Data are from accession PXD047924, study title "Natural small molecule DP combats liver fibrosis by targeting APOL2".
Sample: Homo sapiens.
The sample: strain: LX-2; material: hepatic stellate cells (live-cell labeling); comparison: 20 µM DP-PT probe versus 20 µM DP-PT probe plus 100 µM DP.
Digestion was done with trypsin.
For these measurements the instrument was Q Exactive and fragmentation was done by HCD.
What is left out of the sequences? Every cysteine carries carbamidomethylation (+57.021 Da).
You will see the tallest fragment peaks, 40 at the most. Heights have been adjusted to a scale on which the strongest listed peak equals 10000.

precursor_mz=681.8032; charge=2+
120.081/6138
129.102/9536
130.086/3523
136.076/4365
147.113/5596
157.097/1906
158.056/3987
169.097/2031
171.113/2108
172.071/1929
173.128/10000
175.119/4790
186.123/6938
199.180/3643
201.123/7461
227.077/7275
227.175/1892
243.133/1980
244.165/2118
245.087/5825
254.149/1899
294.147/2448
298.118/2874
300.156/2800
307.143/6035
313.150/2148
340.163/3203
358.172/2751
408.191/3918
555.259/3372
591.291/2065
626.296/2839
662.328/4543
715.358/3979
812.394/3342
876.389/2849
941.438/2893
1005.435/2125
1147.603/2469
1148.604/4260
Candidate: (carb)-NSLESYAFNM(ox)K (0.90)
Monoisotopic mass: 1361.5922 Da; Precursor error: -0.2 ppm; Protein match: Heat shock cognate 71 kDa protein (HSPA8, P11142); Location: 540-550; Precursor neutral mass: 1361.592 Da
Marked peaks: Imm-F (120.081) | y1-H2O+ (129.102) | y1-NH3+ (130.086) | Imm-Y (136.076) | y1+ (147.113) | b1+ (158.056) | b2-H2O+ (227.077) | b2+ (245.087) | y2+ (294.147) | b3-H2O+ (340.163) | b3+ (358.172) | y3+ (408.191) | y4+ (555.259) | y5+ (626.296) | y7-CH4SO+ (812.394) | y7+ (876.389) | y8-CH4SO+ (941.438) | y8+ (1005.435)